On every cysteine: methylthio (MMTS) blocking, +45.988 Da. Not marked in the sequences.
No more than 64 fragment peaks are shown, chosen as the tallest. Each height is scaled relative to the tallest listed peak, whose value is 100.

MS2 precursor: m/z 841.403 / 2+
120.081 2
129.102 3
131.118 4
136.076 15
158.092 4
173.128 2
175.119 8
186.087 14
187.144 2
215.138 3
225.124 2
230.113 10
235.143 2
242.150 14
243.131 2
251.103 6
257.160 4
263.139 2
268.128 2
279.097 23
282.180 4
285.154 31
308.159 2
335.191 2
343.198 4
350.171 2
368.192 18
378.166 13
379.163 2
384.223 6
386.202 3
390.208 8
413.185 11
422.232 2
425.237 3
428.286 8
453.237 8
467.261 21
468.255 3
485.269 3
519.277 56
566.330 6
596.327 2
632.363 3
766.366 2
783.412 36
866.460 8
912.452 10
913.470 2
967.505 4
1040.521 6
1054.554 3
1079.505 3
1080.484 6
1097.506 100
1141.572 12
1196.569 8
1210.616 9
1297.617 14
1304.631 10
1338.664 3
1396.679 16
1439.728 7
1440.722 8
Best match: YDVYSSTSFIPSTSK
Probability correct: 99%
Not ruled out: n/a
Modifications: none
Formula: C76H112N16O27
Calculated monoisotopic mass: 1680.7883 Da
Explained intensity: 27%
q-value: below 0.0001
Protein's organism: Saccharomyces cerevisiae
Precursor neutral mass: 1680.791 Da
Matched peaks:
120.081 2 Imm-F
129.102 3 y1-H2O
131.118 4 ?
136.076 15 Imm-Y
158.092 4 ?
173.128 2 ?
175.119 8 ?
186.087 14 ?
187.144 2 ?
215.138 3 ?
225.124 2 ?
230.113 10 ?
235.143 2 ?
242.150 14 ?
243.131 2 ?
251.103 6 a2
257.160 4 ?
263.139 2 ?
268.128 2 ?
279.097 23 b2
282.180 4 ?
285.154 31 ?
308.159 2 ?
335.191 2 y3
343.198 4 ?
350.171 2 a3
368.192 18 ?
378.166 13 b3
379.163 2 ?
384.223 6 ?
386.202 3 ?
390.208 8 ?
413.185 11 ?
422.232 2 y4
425.237 3 ?
428.286 8 ?
453.237 8 ?
467.261 21 ?
468.255 3 ?
485.269 3 ?
519.277 56 y5
566.330 6 ?
596.327 2 ?
632.363 3 y6
766.366 2 ?
783.412 36 ?
866.460 8 y8
912.452 10 ?
913.470 2 ?
967.505 4 y9
1040.521 6 ?
1054.554 3 y10
1079.505 3 ?
1080.484 6 ?
1097.506 100 ?
1141.572 12 y11
1196.569 8 ?
1210.616 9 ?
1297.617 14 ?
1304.631 10 y12
1338.664 3 ?
1396.679 16 ?
1439.728 7 ?
1440.722 8 ?

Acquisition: Species: Saccharomyces cerevisiae. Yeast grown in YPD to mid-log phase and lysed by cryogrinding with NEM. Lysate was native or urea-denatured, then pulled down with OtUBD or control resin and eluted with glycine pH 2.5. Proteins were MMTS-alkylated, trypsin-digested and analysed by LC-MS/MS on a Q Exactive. The sample: material: whole cell lysate, affinity pulldown eluate; medium: YPD; time: mid-exponential phase. Digestion of the proteins employed trypsin. The peptides were measured on Q Exactive.